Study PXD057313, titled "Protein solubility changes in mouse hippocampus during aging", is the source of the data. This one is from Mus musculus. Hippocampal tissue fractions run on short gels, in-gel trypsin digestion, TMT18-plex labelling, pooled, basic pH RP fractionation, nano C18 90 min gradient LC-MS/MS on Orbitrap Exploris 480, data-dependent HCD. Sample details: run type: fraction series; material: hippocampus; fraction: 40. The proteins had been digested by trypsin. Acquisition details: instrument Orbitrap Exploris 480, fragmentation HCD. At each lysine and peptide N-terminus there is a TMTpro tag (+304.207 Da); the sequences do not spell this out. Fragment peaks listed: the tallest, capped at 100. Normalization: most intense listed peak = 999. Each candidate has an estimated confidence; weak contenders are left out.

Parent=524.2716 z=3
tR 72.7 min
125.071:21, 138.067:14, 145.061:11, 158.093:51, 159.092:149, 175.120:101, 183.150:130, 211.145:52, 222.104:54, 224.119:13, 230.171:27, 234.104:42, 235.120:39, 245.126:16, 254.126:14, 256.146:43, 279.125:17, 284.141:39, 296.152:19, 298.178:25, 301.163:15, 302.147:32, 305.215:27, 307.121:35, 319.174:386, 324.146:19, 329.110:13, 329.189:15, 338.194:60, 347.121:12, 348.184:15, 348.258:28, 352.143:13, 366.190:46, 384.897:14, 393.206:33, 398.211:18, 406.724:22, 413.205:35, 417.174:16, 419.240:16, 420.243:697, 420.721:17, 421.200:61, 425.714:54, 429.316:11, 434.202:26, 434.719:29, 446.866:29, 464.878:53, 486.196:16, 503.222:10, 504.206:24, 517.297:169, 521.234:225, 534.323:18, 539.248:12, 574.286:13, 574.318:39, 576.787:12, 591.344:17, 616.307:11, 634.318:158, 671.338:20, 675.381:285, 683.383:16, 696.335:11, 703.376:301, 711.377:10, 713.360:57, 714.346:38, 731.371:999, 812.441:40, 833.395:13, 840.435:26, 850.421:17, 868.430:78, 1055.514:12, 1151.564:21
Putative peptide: DPWHPLSDGSR
ID confidence: 0.99
Modifications: only the fixed ones
Precursor error: +4.4 ppm
Matched intensity: 85%
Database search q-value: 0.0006
Protein: Chronophin (Pdxp, P60487)
Order not shown by the fragments: G9-S10
Assignments: 145.061 GS internal | 158.093 y1-NH3 | 159.092 Imm-W | 175.120 y1 | 183.150 PL-CO internal | 211.145 PL internal | 235.120 HP internal | 245.126 y2-NH3 | 256.146 PW-CO internal | 284.141 PW internal | 296.152 WH-CO internal | 298.178 PLS internal | 301.163 y3-H2O | 302.147 y3-NH3 | 305.215 intact tag | 319.174 y3 | 324.146 WH internal | 347.121 SDGS internal | 366.190 y7++ | 413.205 PLSD internal | 417.174 y4-NH3 | 420.243 b1 | 420.721 b4++ | 421.200 PWH internal | 425.714 y8-H2O++ | 434.202 y4 | 434.719 y8++ | 503.222 y5-H2O | 504.206 y5-NH3 | 517.297 b2 | 521.234 y5 | 616.307 y6-H2O | 634.318 y6 | 675.381 a3 | 703.376 b3 | 713.360 y7-H2O | 714.346 y7-NH3 | 731.371 y7 | 812.441 a4 | 840.435 b4 | 850.421 y8-H2O | 868.430 y8 | 1151.564 y10